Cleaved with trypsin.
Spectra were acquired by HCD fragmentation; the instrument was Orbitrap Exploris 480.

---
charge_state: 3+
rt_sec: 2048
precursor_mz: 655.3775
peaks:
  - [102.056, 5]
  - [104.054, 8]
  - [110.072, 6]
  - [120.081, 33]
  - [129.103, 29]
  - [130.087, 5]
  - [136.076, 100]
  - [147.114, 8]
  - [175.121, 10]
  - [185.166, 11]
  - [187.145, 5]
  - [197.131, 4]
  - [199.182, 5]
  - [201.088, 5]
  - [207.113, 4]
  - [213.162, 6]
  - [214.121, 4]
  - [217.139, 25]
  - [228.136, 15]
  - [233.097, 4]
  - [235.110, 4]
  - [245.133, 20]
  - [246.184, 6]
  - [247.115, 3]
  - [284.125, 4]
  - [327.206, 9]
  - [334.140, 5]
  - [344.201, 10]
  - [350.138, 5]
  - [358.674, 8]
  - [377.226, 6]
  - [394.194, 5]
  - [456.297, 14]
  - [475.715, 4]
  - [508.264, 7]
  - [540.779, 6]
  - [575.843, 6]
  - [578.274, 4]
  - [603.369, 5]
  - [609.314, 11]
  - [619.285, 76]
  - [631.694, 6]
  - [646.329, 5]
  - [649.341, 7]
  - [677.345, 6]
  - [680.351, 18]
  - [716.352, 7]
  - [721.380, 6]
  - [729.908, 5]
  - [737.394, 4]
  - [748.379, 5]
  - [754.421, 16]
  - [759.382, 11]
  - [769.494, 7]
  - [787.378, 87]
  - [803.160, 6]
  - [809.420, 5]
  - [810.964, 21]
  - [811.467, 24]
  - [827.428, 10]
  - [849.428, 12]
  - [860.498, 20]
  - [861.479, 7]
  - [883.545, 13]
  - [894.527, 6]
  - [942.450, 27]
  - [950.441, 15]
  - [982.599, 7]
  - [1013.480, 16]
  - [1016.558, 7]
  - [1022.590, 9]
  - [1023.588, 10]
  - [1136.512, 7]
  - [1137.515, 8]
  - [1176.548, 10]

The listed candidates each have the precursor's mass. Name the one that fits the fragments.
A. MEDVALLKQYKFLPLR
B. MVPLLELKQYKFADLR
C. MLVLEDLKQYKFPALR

(C)
Matched b and y fragment ions: 1 for A, 1 for B and 11 for C.

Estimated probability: 99%
Peak assignments:
ion	m/z
Imm-E	102.056
Imm-M	104.054
Imm-F	120.081
Imm-Y	136.076
y1	175.121
a2	217.139
b2	245.133
b3	344.201
y4	456.297
y9(2+)	575.843
y5	603.369
y12(2+)	754.421
y13(2+)	810.964
y13(2+) iso1	811.467
y14(2+)	860.498
y7	894.527
y8	1022.590
y8 iso1	1023.588
Looks chimeric with: RFEADPAYADFATMMVK/3 at m/z 654.98, with y1 147.114, y2 246.184, y3 377.226, y4 508.264, y5 609.314, b5 619.285, y6 680.351, b7 787.378, y8 942.450, b8 950.441, y9 1013.480, b10 1136.512, y10 1176.548